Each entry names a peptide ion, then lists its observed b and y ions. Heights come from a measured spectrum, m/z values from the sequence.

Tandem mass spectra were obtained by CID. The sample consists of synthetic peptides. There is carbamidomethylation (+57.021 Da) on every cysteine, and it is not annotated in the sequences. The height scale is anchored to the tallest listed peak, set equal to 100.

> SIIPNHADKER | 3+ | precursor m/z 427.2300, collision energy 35
(175.119 1) = y1
(201.123 12) = b2
(216.632 1) = y3^2+
(274.145 1) = y4^2+
(304.162 1) = y2
(309.664 1) = y5^2+
(314.207 6) = b3
(331.685 1) = b6^2+
(367.203 1) = b7^2+
(378.193 1) = y6^2+
(411.260 1) = b4
(432.257 1) = y3
(435.215 1) = y7^2+
(483.741 63) = y8^2+
(525.303 1) = b5
(540.283 100) = y9^2+
(547.283 1) = y4
(553.285 1) = b10^2+
(596.825 1) = y10^2+
(618.321 1) = y5
(662.362 1) = b6
(733.399 1) = b7
(755.379 1) = y6
(848.426 1) = b8
(869.422 1) = y7
(1105.564 1) = b10

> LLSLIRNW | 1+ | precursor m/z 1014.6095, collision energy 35
(314.207 10) = b3
(319.140 2) = y2
(427.292 19) = b4
(475.241 9) = y3
(540.376 12) = b5
(588.325 7) = y4
(696.477 100) = b6
(701.409 9) = y5
(788.441 15) = y6
(810.520 73) = b7
(901.525 5) = y7

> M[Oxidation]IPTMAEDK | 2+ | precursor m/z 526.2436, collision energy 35
(147.113 1) = y1
(261.127 31) = b2
(262.140 23) = y2
(297.134 4) = y5^2+
(358.180 100) = b3
(391.182 10) = y3
(396.184 15) = y7^2+
(459.227 12) = b4
(462.219 37) = y4
(590.268 8) = b5
(593.260 4) = y5
(661.305 14) = b6
(694.308 10) = y6
(790.347 43) = b7
(791.360 62) = y7
(904.444 25) = y8
(905.374 28) = b8

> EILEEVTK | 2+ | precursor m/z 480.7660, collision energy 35
(147.113 9) = y1
(238.639 1) = y4^2+
(243.134 41) = b2
(248.160 36) = y2
(303.161 1) = y5^2+
(347.229 30) = y3
(356.218 3) = b3
(359.703 80) = y6^2+
(416.245 1) = y7^2+
(476.271 39) = y4
(605.314 100) = y5
(614.303 1) = b5
(713.372 1) = b6
(718.398 53) = y6
(814.419 1) = b7
(831.482 1) = y7